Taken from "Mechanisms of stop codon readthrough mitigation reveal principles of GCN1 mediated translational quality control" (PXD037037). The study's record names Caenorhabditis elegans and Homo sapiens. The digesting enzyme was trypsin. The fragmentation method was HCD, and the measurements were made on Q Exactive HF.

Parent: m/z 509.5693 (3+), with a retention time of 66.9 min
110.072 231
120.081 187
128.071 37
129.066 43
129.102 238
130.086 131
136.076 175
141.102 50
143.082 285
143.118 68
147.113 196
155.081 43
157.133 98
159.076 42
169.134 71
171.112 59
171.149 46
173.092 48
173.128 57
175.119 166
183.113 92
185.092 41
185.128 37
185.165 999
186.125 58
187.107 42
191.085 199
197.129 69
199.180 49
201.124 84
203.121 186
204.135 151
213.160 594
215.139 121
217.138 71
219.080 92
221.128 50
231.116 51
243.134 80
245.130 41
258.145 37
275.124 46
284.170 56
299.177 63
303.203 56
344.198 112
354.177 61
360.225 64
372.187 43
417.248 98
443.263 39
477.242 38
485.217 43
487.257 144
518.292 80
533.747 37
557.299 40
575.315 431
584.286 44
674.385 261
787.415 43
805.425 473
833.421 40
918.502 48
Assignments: [(147.113, "y1"), (284.170, "y2"), (533.747, "y8(2+)"), (219.080, "b2"), (129.102, "y1-18"), (130.086, "y1-17"), (191.085, "a2"), (110.072, "Imm-H"), (120.081, "Imm-F")]
Proposed peptide: SMIETFMEHHHK
Reliability: fairly confident, 90%
Competing matches: none close
Mods: none
Chemical formula: C66H99N19O19S2
Bond coverage: 4 of 11
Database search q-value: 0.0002
Protein's organism: Caenorhabditis elegans
Precursor neutral mass: 1525.686 Da
Residues whose order the peaks leave open: S1-M2, I3-E4, T5-H10
Another precursor seems to contribute: VIMVGTGGVGK, 2+, precursor 509.29. Ions: y2 204.135, b2 213.160, y3 303.203, b3 344.198, y4 360.225, y5 417.248, y6 518.292, y7 575.315, y8 674.385, y9 805.425, y10 918.502